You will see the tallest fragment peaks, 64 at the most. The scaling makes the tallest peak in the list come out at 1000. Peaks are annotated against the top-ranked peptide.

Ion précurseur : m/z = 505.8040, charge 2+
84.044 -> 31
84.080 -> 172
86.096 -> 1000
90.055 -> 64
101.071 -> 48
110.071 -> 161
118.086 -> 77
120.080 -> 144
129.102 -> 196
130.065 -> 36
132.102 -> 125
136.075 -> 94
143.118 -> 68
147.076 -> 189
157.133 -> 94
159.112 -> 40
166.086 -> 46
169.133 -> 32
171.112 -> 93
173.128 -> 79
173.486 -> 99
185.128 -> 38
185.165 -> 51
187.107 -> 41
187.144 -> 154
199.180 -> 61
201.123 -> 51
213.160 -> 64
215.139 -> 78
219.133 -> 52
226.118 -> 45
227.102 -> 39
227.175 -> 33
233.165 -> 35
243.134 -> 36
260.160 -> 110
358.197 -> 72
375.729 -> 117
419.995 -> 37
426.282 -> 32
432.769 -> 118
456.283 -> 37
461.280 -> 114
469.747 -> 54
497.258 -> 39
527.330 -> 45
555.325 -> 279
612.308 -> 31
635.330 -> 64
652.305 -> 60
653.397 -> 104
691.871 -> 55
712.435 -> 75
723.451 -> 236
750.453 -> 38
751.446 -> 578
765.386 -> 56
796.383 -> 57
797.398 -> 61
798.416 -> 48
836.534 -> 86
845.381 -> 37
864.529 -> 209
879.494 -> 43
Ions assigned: y(1) +A = 90.055, y(2) +G = 147.076, y(3) +L = 260.160, y(5) +PV = 456.283, b(4) = 426.282, b(5) +E = 555.325, b(7) +PV = 751.446, b(8) +L = 864.529, b(8)^2 = 432.769, b(9)^2 +G = 461.280, a(5) = 527.330, a(7) = 723.451, a(8) = 836.534, LG-28 internal = 143.118, LG internal = 171.112, LV-28 internal = 185.165, LV internal = 213.160, EP internal = 227.102, imm E-18 = 84.044, imm L/I = 86.096
Top hit: RLVGEPVLGA (confidence 99%)
Modifications: none; Chemical formula: C45H79N13O13; Share of listed intensity explained: 53%; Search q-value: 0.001; Neutral mass: 1009.593 Da; Order not shown by the fragments: R1-G4, P6-V7

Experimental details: organism=Homo sapiens. The sample: run type: fraction series; strain: SK-N-MC expressing HLA-A*02:01; material: cells; health: Ewing sarcoma; treatment: interferon gamma; dose: 100 IU/mL; time: 24 h; extract: HLA class I peptides (bb7.2 immunoprecipitation); fraction: 8. Enzyme: none (no digestion step). Instrument and fragmentation method: Orbitrap Fusion, HCD.